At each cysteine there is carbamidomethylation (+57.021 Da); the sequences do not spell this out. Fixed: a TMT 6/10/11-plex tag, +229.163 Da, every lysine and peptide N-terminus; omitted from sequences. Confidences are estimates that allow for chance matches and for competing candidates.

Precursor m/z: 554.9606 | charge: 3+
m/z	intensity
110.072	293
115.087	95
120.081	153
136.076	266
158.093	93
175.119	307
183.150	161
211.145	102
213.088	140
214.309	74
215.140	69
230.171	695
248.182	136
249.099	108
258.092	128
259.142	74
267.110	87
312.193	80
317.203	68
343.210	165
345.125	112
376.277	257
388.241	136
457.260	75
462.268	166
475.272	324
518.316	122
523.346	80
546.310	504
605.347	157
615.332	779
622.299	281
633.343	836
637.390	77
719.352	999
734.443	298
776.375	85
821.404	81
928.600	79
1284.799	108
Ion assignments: y1 +R at 175.119; y4 +SVT at 462.268; y5 +C at 622.299; y6 +P at 719.352; b1 +S at 317.203; b2 +A at 388.241; b3 +S at 475.272; b4 +A at 546.310; b5 +S at 633.343; y1-NH3 at 158.093; y2-NH3 at 259.142; b3-H2O at 457.260; b5-H2O at 615.332; a4 at 518.316; a5 at 605.347; int(PL-CO) at 183.150; int(PL) at 211.145; int(LT) at 215.140; int(PC) at 258.092; int(PLT) at 312.193; int(PCS) at 345.125; tag ion at 230.171
Peptide call: SASASPLTPCSVTR, 99%
Formula: C66[13C]4H120N19[15N]O24S | Error: -0.6 ppm | Explained intensity: 71% | Backbone bonds with an ion: 9 of 13 | Protein match: MAP7 domain-containing protein 1 (MAP7D1, Q3KQU3) | Protein positions: 364-377 | Measured neutral mass: 1661.860 Da | Order not shown by the fragments: P6-T8, S11-T13

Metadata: Derived from Homo sapiens. Recorded for this sample: strain: iPSC line with NKX2-1 GFP and SFTPC tdTomato reporters; material: iPSC-derived alveolar epithelial type 2 cells; genotype: doxycycline-inducible KRAS G12D in AAVS1; extract: whole proteome; tmt mix: doxycycline vs vehicle. Digestion of the proteins employed trypsin. Spectra from Q Exactive HF-X. Fragment peaks have been charge-reduced to 1+ wherever their charge could be determined.